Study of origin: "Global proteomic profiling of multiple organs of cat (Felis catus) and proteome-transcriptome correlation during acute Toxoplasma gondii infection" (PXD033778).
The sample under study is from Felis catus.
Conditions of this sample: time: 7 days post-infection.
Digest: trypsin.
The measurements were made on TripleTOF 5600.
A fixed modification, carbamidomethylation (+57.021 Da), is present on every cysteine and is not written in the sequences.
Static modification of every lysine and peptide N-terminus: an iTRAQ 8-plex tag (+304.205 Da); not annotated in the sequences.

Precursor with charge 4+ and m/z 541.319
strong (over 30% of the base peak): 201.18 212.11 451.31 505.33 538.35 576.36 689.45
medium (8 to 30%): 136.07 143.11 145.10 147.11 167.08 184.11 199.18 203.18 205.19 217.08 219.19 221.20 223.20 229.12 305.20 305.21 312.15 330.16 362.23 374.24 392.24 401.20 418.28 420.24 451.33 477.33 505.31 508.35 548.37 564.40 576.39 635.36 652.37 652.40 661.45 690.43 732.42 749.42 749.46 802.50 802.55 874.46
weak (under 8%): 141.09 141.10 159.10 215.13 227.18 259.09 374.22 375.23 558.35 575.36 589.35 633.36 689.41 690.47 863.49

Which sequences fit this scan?
SIALLLTDAPNPNSK
Estimated confidence: 99%

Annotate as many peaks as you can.
whole tag at 305.21 | y4²⁺ at 375.23 | y1 at 451.31 | a2 at 477.33 | b2 at 505.33 | y2 at 538.35 | a3 at 548.37 | b3-H2O at 558.35 | b3 at 576.36 | y3-NH3 at 635.36 | y3 at 652.40 | b4 at 689.45 | y4-NH3 at 732.42 | y4 at 749.46 | b5 at 802.55 | y5 at 863.49

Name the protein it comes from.
PDZ domain-containing protein (SYNPO2, A0ABI7XM53), residues 378 to 392.

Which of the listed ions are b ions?
b2, b3, b4 and b5.

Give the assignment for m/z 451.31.
m/z 451.31 is y1: the last residue (K), charge 1+.